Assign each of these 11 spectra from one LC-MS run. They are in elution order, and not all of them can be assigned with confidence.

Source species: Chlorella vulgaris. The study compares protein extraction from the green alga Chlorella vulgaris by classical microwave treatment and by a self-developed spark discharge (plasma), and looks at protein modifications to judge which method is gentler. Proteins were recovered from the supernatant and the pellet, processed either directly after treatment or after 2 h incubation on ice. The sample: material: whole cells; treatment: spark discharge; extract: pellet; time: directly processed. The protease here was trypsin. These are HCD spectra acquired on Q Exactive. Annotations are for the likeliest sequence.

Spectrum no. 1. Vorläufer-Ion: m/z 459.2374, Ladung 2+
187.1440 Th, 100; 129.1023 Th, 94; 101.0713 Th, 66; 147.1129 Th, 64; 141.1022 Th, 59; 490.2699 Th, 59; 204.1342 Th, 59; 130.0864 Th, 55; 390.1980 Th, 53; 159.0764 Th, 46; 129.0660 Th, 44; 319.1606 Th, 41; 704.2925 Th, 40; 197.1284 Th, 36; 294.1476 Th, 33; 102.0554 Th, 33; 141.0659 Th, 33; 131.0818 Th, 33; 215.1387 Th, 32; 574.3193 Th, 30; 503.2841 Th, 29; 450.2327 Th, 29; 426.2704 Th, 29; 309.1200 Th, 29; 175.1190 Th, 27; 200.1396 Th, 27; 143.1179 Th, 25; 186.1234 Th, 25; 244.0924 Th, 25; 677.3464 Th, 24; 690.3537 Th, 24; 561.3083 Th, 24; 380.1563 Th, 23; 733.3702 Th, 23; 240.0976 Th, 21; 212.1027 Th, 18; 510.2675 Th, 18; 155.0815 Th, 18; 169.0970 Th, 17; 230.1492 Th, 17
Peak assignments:
101.07  a1
129.10  y1-H2O
130.09  y1-NH3
147.11  y1
240.10  b3-NH3
319.16  y2
390.20  y3
450.23  parent-H2O²⁺
503.28  y4
510.27  b6-H2O
574.32  y5
Suggested sequence: QGASALAD[+57.0215]K, 75%

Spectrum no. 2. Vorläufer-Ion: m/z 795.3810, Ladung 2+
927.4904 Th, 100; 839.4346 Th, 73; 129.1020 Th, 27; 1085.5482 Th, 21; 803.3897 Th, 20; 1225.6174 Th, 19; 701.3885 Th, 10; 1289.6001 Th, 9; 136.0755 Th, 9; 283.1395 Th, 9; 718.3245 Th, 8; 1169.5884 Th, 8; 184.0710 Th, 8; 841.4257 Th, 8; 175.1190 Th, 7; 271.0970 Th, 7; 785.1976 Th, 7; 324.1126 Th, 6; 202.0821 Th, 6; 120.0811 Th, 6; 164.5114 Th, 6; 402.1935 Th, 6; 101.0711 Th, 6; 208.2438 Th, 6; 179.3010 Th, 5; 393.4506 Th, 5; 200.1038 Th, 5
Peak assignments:
101.07  imm(Q)
175.12  y1
184.07  b2-H2O
202.08  b2
283.14  b3-H2O
701.39  y6
927.49  y8
1085.55  y10
1225.62  y12-CH4SO
1289.60  y12
Suggested sequence: NSVGM[+15.9949]GTPEP[+15.9949]ATLQR, 35%

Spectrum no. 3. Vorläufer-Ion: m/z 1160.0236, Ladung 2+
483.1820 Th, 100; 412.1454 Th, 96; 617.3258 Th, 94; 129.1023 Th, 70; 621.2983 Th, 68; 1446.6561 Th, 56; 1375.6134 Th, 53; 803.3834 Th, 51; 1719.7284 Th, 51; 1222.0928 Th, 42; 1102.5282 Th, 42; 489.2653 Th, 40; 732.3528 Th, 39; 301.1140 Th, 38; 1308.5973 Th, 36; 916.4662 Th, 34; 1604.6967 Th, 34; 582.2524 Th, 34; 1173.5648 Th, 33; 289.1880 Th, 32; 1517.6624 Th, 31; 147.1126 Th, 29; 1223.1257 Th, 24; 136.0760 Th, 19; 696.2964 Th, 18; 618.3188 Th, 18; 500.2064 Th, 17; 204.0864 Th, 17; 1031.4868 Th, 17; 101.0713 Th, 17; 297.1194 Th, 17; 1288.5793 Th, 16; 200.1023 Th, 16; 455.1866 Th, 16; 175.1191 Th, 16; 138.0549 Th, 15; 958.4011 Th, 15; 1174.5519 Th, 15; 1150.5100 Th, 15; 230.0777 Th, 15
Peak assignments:
101.07  a1
129.10  y1-H2O
147.11  y1
200.10  b2
230.08  ND internal
289.19  y3
297.12  b3-NH3
301.11  AND internal
412.15  b4-NH3
483.18  b5-NH3
489.27  y5
500.21  b5
582.25  b6-NH3
617.33  y7
696.30  b7-H2O
732.35  y8
803.38  y9
916.47  y10
1031.49  y11
1102.53  y12
1150.51  parent-H2O²⁺
1173.56  y13
1288.58  y14
1375.61  y15
1446.66  y16
1604.70  y18
1719.73  y19
Suggested sequence: QANDAVDSAASDAADLADGAAEAAK selected as M+1, 99%
Elemental formula: C92H148N28O42

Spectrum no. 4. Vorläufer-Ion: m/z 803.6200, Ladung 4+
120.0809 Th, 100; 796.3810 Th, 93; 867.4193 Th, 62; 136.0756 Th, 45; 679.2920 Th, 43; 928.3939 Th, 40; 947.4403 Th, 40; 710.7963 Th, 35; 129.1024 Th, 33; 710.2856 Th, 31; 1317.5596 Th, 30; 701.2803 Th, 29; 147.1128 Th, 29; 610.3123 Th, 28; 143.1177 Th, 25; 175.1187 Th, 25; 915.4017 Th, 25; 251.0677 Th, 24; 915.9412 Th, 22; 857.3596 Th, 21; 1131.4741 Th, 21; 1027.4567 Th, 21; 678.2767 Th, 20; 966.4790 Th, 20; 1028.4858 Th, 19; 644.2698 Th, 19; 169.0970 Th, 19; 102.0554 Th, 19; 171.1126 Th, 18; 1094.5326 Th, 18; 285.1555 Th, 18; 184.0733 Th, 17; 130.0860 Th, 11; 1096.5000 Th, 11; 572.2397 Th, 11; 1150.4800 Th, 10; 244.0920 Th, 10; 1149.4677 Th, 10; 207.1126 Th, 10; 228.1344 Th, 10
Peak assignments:
102.06  imm(E)
120.08  imm(F)
129.10  y1-H2O
130.09  y1-NH3
143.12  AV-CO internal
147.11  y1
169.10  PA internal
171.11  AV internal
228.13  VGA internal
244.09  GEG internal
610.31  y6
644.27  b6
796.38  y8
867.42  y9
915.40  b9
947.44  y19²⁺
966.48  y10
1094.53  y12
1131.47  b11-H2O
1149.47  b11
1150.48  b11 iso1
1317.56  b13
Suggested sequence: IPDGTC[+57.0215]PSSFSPAPPTM[+15.9949]EEVGAVAGEGSATFK selected as M+1, 85%
Elemental formula: C138H212N34O50S2

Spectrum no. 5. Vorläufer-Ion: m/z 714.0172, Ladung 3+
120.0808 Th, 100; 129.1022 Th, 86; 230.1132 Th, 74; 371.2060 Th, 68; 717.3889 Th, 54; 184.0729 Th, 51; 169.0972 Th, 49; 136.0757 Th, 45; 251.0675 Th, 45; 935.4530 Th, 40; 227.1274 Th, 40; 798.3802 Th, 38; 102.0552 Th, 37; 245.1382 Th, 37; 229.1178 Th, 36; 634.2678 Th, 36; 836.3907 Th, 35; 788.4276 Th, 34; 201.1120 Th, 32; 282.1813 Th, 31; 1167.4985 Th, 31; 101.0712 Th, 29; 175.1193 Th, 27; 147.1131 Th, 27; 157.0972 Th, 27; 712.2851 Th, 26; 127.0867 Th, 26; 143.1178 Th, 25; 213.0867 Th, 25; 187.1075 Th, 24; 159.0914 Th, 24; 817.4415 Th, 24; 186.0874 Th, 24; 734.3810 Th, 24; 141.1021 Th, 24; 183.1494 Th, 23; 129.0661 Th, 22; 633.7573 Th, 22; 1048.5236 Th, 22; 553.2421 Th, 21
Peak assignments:
102.06  a1
120.08  imm(F)
129.10  y1-H2O
147.11  y1
717.39  y9
788.43  y10
1167.50  b11
Suggested sequence: EGSNAM[+15.9949]SFVIDLAAGGGAGAISK selected as M+1, 60%

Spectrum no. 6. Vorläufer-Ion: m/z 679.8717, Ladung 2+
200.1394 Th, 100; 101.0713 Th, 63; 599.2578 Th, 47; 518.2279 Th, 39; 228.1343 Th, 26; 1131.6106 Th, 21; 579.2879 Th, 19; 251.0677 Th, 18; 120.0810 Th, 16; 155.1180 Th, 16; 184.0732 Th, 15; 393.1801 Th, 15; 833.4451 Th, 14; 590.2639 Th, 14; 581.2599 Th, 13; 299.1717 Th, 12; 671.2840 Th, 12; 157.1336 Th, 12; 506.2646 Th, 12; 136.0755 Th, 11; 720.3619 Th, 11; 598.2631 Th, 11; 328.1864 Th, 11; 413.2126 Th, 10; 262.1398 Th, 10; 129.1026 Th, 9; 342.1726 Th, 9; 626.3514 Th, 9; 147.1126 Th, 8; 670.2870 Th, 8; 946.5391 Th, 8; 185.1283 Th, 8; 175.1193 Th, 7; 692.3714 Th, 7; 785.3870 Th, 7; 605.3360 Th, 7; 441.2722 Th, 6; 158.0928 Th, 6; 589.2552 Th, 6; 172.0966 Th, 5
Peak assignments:
101.07  a1
129.10  y1-H2O
147.11  y1
157.13  AL-CO internal
185.13  AL internal
200.14  a2
228.13  b2
262.14  y2
299.17  NAL internal
328.19  LDV internal
342.17  b3
393.18  y3
413.21  b4
441.27  LLDV internal
506.26  y4
605.34  y5
720.36  y6
833.45  y7
946.54  y8
1131.61  y10
Suggested sequence: [+57.0215]-AVNALLDVIMDK, 65%

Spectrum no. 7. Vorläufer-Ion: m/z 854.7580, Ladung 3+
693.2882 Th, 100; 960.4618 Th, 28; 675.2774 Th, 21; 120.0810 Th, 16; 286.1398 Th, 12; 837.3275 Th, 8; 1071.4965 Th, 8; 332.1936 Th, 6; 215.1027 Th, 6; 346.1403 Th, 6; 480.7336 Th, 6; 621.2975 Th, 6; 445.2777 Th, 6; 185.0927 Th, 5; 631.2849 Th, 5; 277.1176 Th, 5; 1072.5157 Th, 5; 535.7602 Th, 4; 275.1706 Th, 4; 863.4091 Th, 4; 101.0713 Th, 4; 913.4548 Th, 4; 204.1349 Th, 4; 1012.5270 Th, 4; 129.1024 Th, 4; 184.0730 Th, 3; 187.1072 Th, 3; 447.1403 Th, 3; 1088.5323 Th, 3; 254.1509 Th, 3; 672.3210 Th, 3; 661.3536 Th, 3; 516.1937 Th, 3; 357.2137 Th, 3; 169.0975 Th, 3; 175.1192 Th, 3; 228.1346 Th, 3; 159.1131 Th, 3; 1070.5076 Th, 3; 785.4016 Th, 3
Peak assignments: -
Suggested sequence: no peptide assigned

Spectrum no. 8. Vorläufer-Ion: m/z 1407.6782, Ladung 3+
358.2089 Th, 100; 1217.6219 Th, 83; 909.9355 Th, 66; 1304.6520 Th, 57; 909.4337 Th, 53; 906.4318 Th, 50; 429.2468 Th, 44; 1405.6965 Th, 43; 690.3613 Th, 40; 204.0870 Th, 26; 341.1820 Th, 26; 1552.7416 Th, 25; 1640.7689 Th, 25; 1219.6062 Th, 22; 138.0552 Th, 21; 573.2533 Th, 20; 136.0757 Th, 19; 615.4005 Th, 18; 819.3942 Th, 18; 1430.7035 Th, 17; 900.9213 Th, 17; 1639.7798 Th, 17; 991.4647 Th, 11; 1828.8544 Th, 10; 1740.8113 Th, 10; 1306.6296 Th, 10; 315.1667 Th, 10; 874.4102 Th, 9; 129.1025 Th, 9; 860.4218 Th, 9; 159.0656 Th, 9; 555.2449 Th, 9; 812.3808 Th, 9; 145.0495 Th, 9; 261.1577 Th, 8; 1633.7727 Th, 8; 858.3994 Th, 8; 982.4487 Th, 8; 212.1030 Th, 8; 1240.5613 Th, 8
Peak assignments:
129.10  y1-H2O
136.08  imm(Y)
212.10  PN internal
261.16  y2
315.17  b3
341.18  y3-NH3
358.21  y3
429.25  y4
555.24  b5-H2O
573.25  b5
690.36  y7
812.38  b8-H2O
819.39  y8
900.92  b17-NH3²⁺
906.43  y9
909.43  b17²⁺
909.94  b17²⁺ iso1
982.45  b18-NH3²⁺
1217.62  y12
1304.65  y13
1405.70  y14
1430.70  b13
1552.74  y15
1639.78  y16
Suggested sequence: NSIEELGSPDKFLSDNAYLLGESTSFTSPTLSEGGFAPNK selected as M+1, 85%; or NSIEELGSPDKFLSDN[+0.9840]AYLLGESTSFTSPTLSEGGFAPNK, 5%
Elemental formula: C186H283N45O67

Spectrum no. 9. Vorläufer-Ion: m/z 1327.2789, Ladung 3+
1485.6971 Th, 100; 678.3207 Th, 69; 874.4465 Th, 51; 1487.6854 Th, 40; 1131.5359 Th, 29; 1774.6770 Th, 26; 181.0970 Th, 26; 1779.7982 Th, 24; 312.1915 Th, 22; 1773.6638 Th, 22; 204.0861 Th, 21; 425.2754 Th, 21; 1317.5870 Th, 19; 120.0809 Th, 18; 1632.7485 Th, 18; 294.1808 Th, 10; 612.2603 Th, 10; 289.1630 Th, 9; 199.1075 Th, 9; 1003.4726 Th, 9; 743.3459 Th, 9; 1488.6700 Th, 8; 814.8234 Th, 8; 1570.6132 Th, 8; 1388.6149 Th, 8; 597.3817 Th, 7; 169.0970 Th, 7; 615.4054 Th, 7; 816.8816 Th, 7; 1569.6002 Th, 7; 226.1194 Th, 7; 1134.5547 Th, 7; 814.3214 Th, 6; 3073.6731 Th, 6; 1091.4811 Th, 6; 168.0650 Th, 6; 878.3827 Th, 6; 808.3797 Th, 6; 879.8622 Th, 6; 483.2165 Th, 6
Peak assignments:
120.08  imm(F)
169.10  PA internal
181.10  PT-H2O internal
199.11  PT internal
226.12  PAG internal
289.16  y3
294.18  PVP internal
312.19  PTL internal
425.28  PTLI internal
483.22  PAGEGA internal
678.32  y6
743.35  y15²⁺
808.38  y16-NH3²⁺
816.88  y16²⁺
874.45  y8
1003.47  y9
1131.54  y11
1317.59  y13
1388.61  y14
1485.70  y15
1487.69  b28²⁺
1569.60  b14
1570.61  b14 iso1
1632.75  y16
1773.66  b16
1774.68  b16 iso1
1779.80  y17
Suggested sequence: M[+15.9949]DGTDNEHPDIEAQGFPTLIFFPAGEGAEPVPYEGGR selected as M+3, 60%; or MDGTDNEH[+15.9949]PDIEAQGFPTLIFFPAGEGAEPVPYEGGR selected as M+3, 20%

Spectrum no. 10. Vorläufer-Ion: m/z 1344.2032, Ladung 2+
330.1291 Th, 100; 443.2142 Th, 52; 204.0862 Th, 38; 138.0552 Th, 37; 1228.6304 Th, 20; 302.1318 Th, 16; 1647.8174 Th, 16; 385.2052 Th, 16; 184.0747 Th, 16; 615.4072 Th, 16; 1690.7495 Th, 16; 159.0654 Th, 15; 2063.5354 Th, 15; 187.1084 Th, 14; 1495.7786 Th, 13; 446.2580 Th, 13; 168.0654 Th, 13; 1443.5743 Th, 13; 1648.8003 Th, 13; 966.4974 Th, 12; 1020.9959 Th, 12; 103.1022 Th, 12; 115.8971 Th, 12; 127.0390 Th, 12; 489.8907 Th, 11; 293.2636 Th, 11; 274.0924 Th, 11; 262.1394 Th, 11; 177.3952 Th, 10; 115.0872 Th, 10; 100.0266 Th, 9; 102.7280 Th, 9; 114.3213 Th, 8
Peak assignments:
262.14  y2
302.13  a3
330.13  b3
385.21  SPSI internal
443.21  b4
446.26  y4
1228.63  y12
1647.82  y16
Suggested sequence: DDVIVSPSILSANFANLGAQVEAIDK selected as M+1, 60%

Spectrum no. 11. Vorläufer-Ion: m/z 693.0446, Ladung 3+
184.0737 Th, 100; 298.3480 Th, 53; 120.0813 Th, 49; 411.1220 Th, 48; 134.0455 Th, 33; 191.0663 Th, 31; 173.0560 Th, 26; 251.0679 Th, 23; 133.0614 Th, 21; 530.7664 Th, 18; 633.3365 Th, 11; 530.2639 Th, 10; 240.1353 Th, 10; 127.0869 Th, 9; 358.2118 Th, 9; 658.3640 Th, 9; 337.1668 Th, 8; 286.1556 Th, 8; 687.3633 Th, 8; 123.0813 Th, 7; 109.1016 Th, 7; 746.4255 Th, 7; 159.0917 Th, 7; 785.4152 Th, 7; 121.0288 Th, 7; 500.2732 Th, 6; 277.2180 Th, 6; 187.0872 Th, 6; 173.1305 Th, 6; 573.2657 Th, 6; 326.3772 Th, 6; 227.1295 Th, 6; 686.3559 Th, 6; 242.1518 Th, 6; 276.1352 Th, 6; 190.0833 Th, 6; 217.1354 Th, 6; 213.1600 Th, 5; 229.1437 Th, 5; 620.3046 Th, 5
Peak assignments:
120.08  imm(F)
133.06  y1
159.09  imm(W)
173.06  y2-NH3
190.08  y2
286.16  b2
358.21  PFL internal
573.27  b5
686.36  b6
687.36  b6 iso1
746.43  PFLFQL internal
785.42  b7
Suggested sequence: VWTADLVPFLFQLVGTVGN selected as M+1, 90%
Elemental formula: C100H150N22O26